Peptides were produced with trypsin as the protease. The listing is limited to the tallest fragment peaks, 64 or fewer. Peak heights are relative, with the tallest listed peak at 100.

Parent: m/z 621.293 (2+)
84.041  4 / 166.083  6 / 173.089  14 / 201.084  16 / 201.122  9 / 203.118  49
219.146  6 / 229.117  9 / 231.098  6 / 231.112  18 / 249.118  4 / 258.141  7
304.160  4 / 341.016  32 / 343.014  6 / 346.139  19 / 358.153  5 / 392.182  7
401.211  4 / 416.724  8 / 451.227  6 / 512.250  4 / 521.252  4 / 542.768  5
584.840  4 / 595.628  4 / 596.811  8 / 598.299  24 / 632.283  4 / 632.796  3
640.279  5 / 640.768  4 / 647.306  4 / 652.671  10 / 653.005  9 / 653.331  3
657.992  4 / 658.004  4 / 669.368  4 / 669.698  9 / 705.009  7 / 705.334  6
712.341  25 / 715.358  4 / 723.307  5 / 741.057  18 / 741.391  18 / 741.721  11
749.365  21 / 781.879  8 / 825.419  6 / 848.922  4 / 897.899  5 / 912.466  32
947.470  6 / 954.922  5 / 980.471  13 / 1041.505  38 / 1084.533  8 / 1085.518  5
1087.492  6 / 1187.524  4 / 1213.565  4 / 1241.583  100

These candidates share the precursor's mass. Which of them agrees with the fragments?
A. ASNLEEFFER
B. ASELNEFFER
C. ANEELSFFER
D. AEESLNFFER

The answer is AEESLNFFER, option D. b and y ions matched in the spectrum: 3 for A, 3 for B, 3 for C and 9 for D.

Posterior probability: 99%
What each peak is: 173.089 a2, 201.084 b2, 304.160 y2, 451.227 y3, 512.250 y8-H2O++, 521.252 y8++, 598.299 y4, 712.341 y5, 825.419 y6, 912.466 y7, 1041.505 y8, 1241.583 prec